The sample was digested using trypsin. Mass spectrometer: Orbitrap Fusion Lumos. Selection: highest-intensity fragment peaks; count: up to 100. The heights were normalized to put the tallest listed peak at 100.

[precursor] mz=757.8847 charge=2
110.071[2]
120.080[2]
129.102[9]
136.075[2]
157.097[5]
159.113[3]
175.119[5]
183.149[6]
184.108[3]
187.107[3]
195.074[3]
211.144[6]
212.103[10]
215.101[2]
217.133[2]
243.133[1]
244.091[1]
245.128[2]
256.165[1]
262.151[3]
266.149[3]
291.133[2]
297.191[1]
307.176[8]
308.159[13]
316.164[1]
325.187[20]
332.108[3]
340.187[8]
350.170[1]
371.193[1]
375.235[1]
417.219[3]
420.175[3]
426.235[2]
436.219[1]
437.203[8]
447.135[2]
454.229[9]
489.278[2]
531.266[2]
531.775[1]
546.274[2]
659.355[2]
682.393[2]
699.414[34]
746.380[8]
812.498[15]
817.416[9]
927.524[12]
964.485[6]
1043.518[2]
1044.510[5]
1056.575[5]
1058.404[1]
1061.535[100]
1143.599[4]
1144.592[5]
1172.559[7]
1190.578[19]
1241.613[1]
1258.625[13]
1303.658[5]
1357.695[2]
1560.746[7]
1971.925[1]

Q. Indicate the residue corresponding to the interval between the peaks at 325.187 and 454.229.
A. The difference is 129.042, which corresponds to glutamate (E), residue mass 129.043.

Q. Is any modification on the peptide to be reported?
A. No modifications to list.

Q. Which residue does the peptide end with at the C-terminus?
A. Arginine, R.

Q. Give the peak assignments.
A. [(1061.535, "y9"), (325.187, "b3"), (1190.578, "y10"), (308.159, "b3-17"), (212.103, "b2"), (454.229, "b4"), (817.416, "y7"), (746.380, "y6"), (307.176, "b3-18"), (437.203, "b4-17"), (340.187, "internal-PLE"), (1172.559, "y10-18"), (211.144, "internal-PL"), (964.485, "y8"), (183.149, "internal-PL-28"), (1303.658, "y11"), (175.119, "y1"), (1044.510, "y9-17"), (184.108, "a2"), (417.219, "y3"), (195.074, "b2-17"), (217.133, "internal-PF-28"), (245.128, "internal-PF"), (1043.518, "y9-18"), (426.235, "a4"), (120.080, "F immonium"), (436.219, "b4-18"), (243.133, "internal-LE"), (316.164, "internal-PFA"), (297.191, "a3"), (371.193, "internal-LEQ")]

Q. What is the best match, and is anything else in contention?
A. NPLEPFASLEQNR
Conf.: 0.99

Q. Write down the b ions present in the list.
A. b2, b3 and b4.